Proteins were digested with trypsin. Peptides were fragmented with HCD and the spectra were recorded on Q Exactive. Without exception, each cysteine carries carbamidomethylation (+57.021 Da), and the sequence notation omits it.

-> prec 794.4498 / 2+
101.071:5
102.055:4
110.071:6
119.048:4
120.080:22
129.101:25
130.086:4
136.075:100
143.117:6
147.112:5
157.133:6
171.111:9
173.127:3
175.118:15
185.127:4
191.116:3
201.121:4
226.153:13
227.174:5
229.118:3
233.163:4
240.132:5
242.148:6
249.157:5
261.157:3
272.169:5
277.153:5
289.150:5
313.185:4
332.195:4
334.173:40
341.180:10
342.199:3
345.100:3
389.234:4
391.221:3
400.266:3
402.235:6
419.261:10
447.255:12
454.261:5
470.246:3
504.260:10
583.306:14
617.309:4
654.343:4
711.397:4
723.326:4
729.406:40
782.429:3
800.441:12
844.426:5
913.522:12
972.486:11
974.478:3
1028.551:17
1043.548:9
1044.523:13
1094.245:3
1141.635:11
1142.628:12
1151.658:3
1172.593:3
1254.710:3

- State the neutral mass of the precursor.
  M = (m/z − 1.00728) × 2 = 1586.885 Da.

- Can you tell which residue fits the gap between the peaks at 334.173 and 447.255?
  Here the gap is 113.082, a match for leucine or isoleucine (L/I) with its residue mass of 113.084.

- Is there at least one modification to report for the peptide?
  No modifications to list.

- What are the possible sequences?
  LGYLLDLAPKDLEK (prob. 0.99)

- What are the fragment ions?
  102.055 (E immonium), 129.101 (y1-H2O), 130.086 (y1-NH3), 136.075 (Y immonium), 143.117 (a2), 147.112 (y1), 157.133 (internal LA-CO), 171.111 (b2), 185.127 (internal LA), 201.121 (internal LD-CO), 226.153 (internal PK), 227.174 (internal LL), 229.118 (internal LD), 249.157 (internal YL-CO), 277.153 (internal YL), 334.173 (b3), 341.180 (internal PKD), 342.199 (internal LLD), 389.234 (y3), 419.261 (a4), 447.255 (b4), 454.261 (internal PKDL), 504.260 (y4), 583.306 (internal PKDLE), 711.397 (y6-H2O), 729.406 (y6), 782.429 (y7-H2O), 800.441 (y7), 913.522 (y8), 1028.551 (y9), 1141.635 (y10), 1254.710 (y11)